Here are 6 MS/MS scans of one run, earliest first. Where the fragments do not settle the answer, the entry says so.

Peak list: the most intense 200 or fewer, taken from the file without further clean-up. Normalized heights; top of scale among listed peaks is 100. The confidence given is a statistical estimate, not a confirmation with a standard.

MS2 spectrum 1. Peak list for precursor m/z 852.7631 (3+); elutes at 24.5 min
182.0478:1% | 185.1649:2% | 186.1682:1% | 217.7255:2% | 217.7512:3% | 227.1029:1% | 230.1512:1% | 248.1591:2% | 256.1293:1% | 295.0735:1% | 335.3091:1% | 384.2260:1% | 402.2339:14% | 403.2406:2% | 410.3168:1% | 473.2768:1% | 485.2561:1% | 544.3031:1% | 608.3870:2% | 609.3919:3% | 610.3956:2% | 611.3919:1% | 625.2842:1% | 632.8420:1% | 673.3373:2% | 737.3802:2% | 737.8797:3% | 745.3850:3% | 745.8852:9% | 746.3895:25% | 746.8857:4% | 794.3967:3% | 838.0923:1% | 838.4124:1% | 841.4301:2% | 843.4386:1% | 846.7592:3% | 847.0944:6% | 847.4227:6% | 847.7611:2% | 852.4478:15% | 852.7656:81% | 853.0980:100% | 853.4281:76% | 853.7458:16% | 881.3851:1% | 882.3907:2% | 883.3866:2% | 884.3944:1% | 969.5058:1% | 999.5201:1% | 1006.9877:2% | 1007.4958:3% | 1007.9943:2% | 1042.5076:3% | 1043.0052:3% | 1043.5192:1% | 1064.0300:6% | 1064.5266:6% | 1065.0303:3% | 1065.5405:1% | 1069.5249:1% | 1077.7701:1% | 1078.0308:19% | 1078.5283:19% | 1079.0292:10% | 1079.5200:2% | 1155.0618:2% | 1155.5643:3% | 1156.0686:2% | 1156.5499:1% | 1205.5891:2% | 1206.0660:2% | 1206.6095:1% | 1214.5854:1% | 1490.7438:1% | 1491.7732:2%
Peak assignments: 248.1591 (y2 +TK); 402.2339 (y4 +PG); 473.2768 (y5 +A); 544.3031 (y6 +A); 673.3373 (y7 +E); 969.5058 (y10 +PQA); 485.2561 (y10²⁺); 999.5201 (b9); 794.3967 (b15²⁺); 1006.9877 (b19²⁺); 1042.5076 (b20²⁺ +A); 1078.0308 (b21²⁺ +A); 1155.0618 (b23²⁺ +PG); 1205.5891 (b24²⁺ +T); 230.1512 (y2-H2O); 384.2260 (y4-H2O); 1069.5249 (b10-NH3); 1155.5643 (b11-H2O); 1156.5499 (b11-NH3); 846.7592 (precursor-H2O³⁺); 847.0944 (precursor-NH3³⁺); 852.7656 (precursor³⁺); 256.1293 (internal PGT); 403.2406 (y4 iso1); 847.4227 (precursor-NH3³⁺ iso1); 847.7611 (precursor-NH3³⁺ iso2); 853.0980 (precursor³⁺ iso1); 853.4281 (precursor³⁺ iso2); 1007.4958 (b19²⁺ iso1); 1007.9943 (b19²⁺ iso2); 1043.0052 (b20²⁺ iso1); 1078.5283 (b21²⁺ iso1); 1079.0292 (b21²⁺ iso2)
Suggested sequence: ALRVQQSSESSGNSRPQAEAAPGTK
Assignment confidence: 90%
Modifications: none; Precursor mass error: -0.5 ppm; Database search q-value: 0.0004; Precursor neutral mass: 2555.267 Da; Order taken from the database: A1-E9, S10-R15, P16-A18, P22-G23

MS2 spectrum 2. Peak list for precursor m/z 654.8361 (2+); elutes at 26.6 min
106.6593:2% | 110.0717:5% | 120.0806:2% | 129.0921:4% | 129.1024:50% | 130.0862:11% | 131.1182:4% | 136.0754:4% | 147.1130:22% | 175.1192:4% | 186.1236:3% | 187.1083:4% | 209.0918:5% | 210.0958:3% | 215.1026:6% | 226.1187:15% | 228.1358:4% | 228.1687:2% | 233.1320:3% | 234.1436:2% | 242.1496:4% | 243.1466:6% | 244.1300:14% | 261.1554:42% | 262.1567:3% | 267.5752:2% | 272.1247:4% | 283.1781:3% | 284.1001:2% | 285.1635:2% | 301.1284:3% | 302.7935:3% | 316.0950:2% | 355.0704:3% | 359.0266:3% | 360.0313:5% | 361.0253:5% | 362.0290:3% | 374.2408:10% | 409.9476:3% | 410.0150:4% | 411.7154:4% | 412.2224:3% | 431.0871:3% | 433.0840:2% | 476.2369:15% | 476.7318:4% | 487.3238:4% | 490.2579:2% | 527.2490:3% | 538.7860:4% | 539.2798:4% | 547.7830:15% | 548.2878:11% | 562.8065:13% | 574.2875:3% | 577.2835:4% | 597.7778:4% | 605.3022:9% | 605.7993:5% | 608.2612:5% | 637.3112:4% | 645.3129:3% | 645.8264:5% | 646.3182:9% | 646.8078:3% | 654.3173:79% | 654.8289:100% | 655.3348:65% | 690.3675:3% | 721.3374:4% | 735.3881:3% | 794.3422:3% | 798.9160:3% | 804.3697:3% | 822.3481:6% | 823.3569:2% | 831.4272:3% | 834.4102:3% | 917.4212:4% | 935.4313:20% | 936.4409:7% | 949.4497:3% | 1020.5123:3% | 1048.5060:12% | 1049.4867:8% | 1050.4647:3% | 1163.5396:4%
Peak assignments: 147.1130 (y1 +K); 374.2408 (y3 +LN); 261.1554 (b2 +FL); 935.4313 (b8); 1048.5060 (b9 +L); 129.1024 (y1-H2O); 130.0862 (y1-NH3); 244.1300 (y2-NH3); 243.1466 (b2-H2O); 917.4212 (b8-H2O); 645.8264 (precursor-H2O²⁺); 646.3182 (precursor-NH3²⁺); 120.0806 (immonium F); 262.1567 (b2 iso1); 936.4409 (b8 iso1)
Suggested sequence: FLSLTEEDLNK
Assignment confidence: 75%
Lower-ranked matches: FLLSTEEDLNK 10%
The peaks leave doubt about the order of one residue pair.
Precursor neutral mass: 1307.658 Da

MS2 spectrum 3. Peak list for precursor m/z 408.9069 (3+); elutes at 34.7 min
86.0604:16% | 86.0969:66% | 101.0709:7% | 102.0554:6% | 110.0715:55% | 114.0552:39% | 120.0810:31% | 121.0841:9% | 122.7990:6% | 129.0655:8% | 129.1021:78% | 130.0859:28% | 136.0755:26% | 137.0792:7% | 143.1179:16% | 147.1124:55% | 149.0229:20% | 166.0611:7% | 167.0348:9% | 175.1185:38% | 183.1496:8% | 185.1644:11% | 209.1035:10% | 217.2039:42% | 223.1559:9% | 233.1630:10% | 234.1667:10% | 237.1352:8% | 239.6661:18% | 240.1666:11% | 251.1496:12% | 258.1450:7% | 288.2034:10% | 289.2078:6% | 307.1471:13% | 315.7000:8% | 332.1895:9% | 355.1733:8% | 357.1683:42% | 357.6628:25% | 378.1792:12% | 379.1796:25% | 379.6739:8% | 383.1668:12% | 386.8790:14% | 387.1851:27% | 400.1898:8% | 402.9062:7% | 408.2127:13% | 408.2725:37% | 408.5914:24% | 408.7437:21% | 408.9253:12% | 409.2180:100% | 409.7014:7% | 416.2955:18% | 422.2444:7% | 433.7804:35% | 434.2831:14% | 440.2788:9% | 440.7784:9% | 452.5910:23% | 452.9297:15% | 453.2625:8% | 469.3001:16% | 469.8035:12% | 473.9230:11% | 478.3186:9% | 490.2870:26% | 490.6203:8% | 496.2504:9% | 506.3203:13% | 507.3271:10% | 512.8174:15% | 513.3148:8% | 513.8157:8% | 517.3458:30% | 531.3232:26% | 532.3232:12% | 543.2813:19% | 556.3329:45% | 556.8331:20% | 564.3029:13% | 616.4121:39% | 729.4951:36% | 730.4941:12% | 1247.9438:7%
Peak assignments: 175.1185 (y1 +R); 416.2955 (y3 +IK); 517.3458 (y4 +T); 616.4121 (y5 +V); 729.4951 (y6 +L); 433.7804 (y7²⁺ +H); 469.3001 (y8²⁺ +A); 512.8174 (y9²⁺ +S); 556.3329 (y10²⁺ +S); 114.0552 (b1 +[Acetyl]-A); 86.0604 (a1); 402.9062 (precursor-H2O³⁺); 383.1668 (internal SSAH); 409.2180 (internal SAHL); 86.0969 (immonium L/I); 110.0715 (immonium H); 434.2831 (y7²⁺ iso1); 469.8035 (y8²⁺ iso1); 513.3148 (y9²⁺ iso1); 513.8157 (y9²⁺ iso2); 556.8331 (y10²⁺ iso1); 730.4941 (y6 iso1)
Suggested sequence: [Acetyl]-ASSAHLVTIKR
Assignment confidence: 99%
Modifications: acetylation on the N-terminus; Precursor mass error: +0.2 ppm; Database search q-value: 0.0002; Precursor neutral mass: 1223.699 Da; Order taken from the database: I9-K10

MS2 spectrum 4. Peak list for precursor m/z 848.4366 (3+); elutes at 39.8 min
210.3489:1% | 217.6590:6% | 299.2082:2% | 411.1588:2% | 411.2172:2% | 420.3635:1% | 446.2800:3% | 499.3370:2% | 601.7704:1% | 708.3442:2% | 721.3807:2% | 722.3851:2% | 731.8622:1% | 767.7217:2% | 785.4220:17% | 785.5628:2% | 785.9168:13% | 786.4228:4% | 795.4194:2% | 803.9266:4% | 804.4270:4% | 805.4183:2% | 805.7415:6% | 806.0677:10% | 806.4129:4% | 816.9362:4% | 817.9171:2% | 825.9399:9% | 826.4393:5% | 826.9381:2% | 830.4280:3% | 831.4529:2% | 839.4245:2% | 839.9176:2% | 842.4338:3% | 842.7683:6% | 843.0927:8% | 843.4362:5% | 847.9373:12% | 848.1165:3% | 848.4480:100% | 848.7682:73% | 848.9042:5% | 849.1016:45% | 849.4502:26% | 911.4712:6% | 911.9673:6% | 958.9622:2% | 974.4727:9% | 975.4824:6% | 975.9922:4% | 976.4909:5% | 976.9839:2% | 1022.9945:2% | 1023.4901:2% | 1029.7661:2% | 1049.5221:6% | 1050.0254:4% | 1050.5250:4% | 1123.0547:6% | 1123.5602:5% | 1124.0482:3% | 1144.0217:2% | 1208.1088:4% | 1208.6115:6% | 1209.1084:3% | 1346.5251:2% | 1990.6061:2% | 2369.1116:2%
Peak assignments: 499.3370 (y4); 785.4220 (y13²⁺); 911.4712 (y15²⁺ +HD); 1049.5221 (y17²⁺ +FE); 1123.0547 (y18²⁺ +F); 1208.1088 (y20²⁺ +GL); 805.7415 (y20³⁺); 299.2082 (b3 +KGL); 446.2800 (b4 +F); 722.3851 (b6 +FE); 974.4727 (b8 +HD); 1022.9945 (b17²⁺); 842.4338 (precursor-H2O³⁺); 842.7683 (precursor-NH3³⁺); 785.9168 (y13²⁺ iso1); 786.4228 (y13²⁺ iso2); 911.9673 (y15²⁺ iso1); 975.4824 (b8 iso1); 976.4909 (b8 iso2); 1023.4901 (b17²⁺ iso1); 1050.0254 (y17²⁺ iso1); 1050.5250 (y17²⁺ iso2); 1123.5602 (y18²⁺ iso1); 1208.6115 (y20²⁺ iso1); 1209.1084 (y20²⁺ iso2)
Suggested sequence: KGLFFEHDLRGQTQEEEVRPK
Assignment confidence: 90%
Modifications: none; Precursor mass error: -1.9 ppm; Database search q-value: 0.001; Precursor neutral mass: 2542.288 Da; Order taken from the database: G2-L3, F5-E6, H7-D8, L9-E17, V18-K21

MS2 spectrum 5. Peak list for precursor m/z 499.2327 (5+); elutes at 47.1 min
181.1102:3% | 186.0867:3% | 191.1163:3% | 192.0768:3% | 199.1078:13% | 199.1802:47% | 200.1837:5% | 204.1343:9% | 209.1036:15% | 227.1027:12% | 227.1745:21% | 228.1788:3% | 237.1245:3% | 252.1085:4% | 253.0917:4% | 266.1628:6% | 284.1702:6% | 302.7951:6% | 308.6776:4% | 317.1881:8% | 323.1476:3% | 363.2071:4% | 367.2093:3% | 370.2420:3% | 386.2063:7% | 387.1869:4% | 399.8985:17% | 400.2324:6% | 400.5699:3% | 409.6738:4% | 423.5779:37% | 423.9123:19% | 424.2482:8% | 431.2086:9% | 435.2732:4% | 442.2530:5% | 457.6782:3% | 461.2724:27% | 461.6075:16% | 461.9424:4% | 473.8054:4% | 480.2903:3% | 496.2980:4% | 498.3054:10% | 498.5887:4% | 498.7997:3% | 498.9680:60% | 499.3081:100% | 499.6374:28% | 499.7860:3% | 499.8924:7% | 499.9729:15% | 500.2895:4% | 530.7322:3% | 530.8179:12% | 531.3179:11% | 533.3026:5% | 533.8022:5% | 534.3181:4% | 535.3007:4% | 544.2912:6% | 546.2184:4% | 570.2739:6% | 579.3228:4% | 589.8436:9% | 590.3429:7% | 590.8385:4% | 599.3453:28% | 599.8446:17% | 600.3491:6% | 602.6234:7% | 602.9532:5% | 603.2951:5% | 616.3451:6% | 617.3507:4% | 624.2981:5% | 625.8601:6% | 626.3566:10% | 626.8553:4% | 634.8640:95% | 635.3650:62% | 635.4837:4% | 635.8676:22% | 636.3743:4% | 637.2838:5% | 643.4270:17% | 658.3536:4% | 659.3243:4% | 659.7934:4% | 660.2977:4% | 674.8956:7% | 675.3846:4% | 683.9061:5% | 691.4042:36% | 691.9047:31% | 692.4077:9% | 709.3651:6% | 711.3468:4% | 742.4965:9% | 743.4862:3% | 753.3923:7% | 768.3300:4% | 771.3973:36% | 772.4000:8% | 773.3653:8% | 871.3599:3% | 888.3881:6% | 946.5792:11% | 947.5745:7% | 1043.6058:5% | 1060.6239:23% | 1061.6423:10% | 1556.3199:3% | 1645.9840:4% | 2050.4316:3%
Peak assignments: 284.1702 (y2 +HK); 431.2086 (y3 +M[Oxidation]); 544.2912 (y4 +L); 659.3243 (y5 +D); 773.3653 (y6 +N); 387.1869 (y6²⁺); 888.3881 (y7 +D); 659.7934 (y11²⁺); 370.2420 (b4); 266.1628 (y2-H2O); 367.2093 (y3-CH4SO); 709.3651 (y6-CH4SO); 871.3599 (y7-NH3); 480.2903 (b5-H2O); 660.2977 (y11²⁺ iso1)
Suggested sequence: ALKGQYNFDHPDAFDNDLM[Oxidation]HK
Assignment confidence: 90%
Modifications: oxidation on M19; Precursor mass error: +1.8 ppm; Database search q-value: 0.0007; Precursor neutral mass: 2491.127 Da; Order taken from the database: A1-G4, Q5-H10, P11-F14, H20-K21

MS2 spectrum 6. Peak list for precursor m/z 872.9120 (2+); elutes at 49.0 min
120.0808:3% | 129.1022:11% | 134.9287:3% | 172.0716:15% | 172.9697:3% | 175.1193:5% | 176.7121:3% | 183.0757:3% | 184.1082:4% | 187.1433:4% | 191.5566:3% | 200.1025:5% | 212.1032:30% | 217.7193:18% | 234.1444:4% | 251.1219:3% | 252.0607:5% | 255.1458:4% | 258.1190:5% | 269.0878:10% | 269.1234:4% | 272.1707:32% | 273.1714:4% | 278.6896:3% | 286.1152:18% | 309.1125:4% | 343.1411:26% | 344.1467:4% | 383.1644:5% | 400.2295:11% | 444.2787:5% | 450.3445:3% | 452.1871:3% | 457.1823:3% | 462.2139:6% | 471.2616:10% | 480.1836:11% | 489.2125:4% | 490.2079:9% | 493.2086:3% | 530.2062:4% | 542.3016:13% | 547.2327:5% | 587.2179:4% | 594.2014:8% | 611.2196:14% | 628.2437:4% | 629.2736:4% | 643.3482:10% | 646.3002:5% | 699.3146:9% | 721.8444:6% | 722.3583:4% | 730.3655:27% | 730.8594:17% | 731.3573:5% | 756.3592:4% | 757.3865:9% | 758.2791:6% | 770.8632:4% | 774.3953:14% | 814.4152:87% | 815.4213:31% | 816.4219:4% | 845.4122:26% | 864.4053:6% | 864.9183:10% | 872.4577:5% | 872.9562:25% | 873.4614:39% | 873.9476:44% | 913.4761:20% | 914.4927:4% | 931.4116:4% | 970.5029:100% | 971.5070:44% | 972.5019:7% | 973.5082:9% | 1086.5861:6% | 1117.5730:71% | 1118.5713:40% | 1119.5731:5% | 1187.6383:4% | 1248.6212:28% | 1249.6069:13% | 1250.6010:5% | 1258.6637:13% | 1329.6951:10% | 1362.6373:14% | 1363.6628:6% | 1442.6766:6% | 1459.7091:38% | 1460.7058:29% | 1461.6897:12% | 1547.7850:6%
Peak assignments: 175.1193 (y1 +R); 272.1707 (y2 +P); 400.2295 (y3 +Q); 471.2616 (y4 +A); 542.3016 (y5 +A); 643.3482 (y6 +T); 757.3865 (y7 +N); 814.4152 (y8 +G); 913.4761 (y9 +V); 970.5029 (y10 +G); 1117.5730 (y11 +F); 1248.6212 (y12 +M); 1362.6373 (y13 +N); 1459.7091 (y14 +P); 730.3655 (y14²⁺); 172.0716 (b2 +NG); 286.1152 (b3 +N); 383.1644 (b4 +P); 628.2437 (b6 +NM); 931.4116 (b9 +FGV); 255.1458 (y2-NH3); 1442.6766 (y14-NH3); 721.8444 (y14-NH3²⁺); 269.0878 (b3-NH3); 480.1836 (b5-NH3); 611.2196 (b6-NH3); 758.2791 (b7-NH3); 258.1190 (a3); 864.4053 (precursor-NH3²⁺); 184.1082 (internal NP-CO); 200.1025 (internal AQ); 212.1032 (internal NP); 269.1234 (internal GNP); 343.1411 (internal PNM); 457.1823 (internal NPNM); 490.2079 (internal PNMF); 547.2327 (internal PNMFG); 646.3002 (internal PNMFGV); 120.0808 (immonium F); 273.1714 (y2 iso1); 344.1467 (internal PNM iso1); 815.4213 (y8 iso1); 816.4219 (y8 iso2); 971.5070 (y10 iso1); 972.5019 (y10 iso2); 973.5082 (y10 iso3); 1118.5713 (y11 iso1); 1119.5731 (y11 iso2); 1460.7058 (y14 iso1)
Suggested sequence: NGNPNMFGVGNTAAQPR
Assignment confidence: 99%
Modifications: none; Precursor mass error: -0.9 ppm; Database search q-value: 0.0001; Precursor neutral mass: 1743.809 Da; Order taken from the database: N1-G2

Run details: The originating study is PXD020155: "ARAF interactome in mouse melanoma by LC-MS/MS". Material from Mus musculus was analysed. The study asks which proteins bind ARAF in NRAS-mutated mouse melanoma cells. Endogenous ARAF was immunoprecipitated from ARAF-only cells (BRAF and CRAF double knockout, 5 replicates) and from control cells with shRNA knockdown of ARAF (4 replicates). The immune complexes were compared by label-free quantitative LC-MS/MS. The sample: strain: NRAS-mutated mouse melanoma cells; material: cultured melanoma cells; medium: HAM F-12 with 10% fetal bovine serum; extract: anti-ARAF immunoprecipitation, on-bead tryptic digest. Digest: trypsin. Acquired on Q Exactive HF-X with HCD.